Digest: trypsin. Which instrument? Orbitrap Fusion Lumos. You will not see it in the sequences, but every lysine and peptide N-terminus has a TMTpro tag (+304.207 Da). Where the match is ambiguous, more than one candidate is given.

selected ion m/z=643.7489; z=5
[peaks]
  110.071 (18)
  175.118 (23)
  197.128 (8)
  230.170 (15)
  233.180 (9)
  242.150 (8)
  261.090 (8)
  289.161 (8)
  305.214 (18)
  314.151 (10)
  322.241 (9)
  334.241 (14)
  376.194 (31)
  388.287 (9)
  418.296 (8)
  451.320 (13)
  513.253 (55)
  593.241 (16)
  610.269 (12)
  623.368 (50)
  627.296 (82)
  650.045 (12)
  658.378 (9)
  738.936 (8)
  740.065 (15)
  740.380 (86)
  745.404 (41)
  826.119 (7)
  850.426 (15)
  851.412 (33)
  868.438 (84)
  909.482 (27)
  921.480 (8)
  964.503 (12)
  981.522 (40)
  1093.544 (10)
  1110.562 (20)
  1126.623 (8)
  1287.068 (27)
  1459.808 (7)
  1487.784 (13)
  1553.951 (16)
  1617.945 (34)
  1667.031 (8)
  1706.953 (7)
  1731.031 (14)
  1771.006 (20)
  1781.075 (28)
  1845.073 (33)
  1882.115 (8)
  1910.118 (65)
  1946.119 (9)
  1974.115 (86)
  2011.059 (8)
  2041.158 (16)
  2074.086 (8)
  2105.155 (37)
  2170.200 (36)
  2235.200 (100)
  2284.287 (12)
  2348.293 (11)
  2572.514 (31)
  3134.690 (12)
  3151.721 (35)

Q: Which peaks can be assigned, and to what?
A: [(175.12, "y1"), (289.16, "y2"), (376.19, "y3"), (513.25, "y4"), (627.30, "y5"), (314.15, "y5^2+"), (740.38, "y6"), (868.44, "y7"), (981.52, "y8"), (1110.56, "y9"), (1617.95, "b6"), (1731.03, "b7"), (1845.07, "b8"), (1974.12, "b9"), (2105.16, "b10"), (745.40, "b11^3+"), (610.27, "y5-17"), (850.43, "y7-18"), (851.41, "y7-17"), (964.50, "y8-17"), (1093.54, "y9-17"), (1553.95, "b6-64"), (1667.03, "b7-64"), (1781.08, "b8-64"), (1910.12, "b9-64"), (2041.16, "b10-64"), (2170.20, "b11-64"), (1946.12, "a9"), (242.15, "internal-IQ"), (261.09, "internal-EM"), (110.07, "imm. H"), (305.21, "cleaved tag")]

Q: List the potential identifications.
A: KKM[Oxidation]EGDLNEMEIQLNHSNR
Reliability: firm, 99%

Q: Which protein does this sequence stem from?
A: Myosin-2 (Myh2, G3UW82), residues 1623 to 1641; number of other genes with the same peptide: 1.

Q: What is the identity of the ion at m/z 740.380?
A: The ion observed at m/z 740.380 is y6. It represents the last 6 residues (LNHSNR), charge 1+.

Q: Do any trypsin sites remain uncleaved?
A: The enzyme failed to cut after K1 and K2, giving a count of 2.